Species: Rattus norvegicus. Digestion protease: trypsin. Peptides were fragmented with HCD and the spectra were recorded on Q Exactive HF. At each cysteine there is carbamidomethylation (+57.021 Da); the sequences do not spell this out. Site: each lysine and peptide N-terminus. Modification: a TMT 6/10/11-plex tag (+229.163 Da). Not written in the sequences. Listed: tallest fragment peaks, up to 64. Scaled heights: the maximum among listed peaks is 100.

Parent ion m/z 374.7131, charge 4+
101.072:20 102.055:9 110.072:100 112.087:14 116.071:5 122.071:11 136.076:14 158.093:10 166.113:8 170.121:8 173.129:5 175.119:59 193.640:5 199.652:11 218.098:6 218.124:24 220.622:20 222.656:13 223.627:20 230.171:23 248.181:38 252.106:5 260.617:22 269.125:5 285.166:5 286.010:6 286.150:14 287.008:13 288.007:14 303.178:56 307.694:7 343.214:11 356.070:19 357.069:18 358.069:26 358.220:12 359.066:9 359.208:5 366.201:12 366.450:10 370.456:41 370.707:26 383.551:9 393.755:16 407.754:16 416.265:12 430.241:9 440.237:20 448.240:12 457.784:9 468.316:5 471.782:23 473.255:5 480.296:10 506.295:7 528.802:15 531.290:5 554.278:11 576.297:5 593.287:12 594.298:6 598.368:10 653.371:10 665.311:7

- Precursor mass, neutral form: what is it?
  M = (m/z − 1.00728) × 4 = 1494.823 Da.

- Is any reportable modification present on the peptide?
  The answer is no.

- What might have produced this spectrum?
  RVETVQNHQR - 99%

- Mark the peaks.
  175.119  y(1)
303.178  y(2)
440.237  y(3)
220.622  y(3)++
554.278  y(4)
193.640  b(1)++
307.694  b(3)++
358.220  b(4)++
407.754  b(5)++
471.782  b(6)++
528.802  b(7)++
158.093  y(1)-NH3
285.166  y(2)-H2O
286.150  y(2)-NH3
665.311  y(5)-NH3
468.316  b(2)-NH3
370.456  parent-NH3++++
101.072  immonium Q
102.055  immonium E
110.072  immonium H
112.087  immonium R-NH3
230.171  cleaved tag
370.707  parent-NH3++++ 13C

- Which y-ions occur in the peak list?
  y1, y2, y3 and y4.

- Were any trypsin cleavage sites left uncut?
  1, located after R1.

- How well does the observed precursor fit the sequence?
  The computed m/z is 374.7127; the error is therefore +1.0 ppm.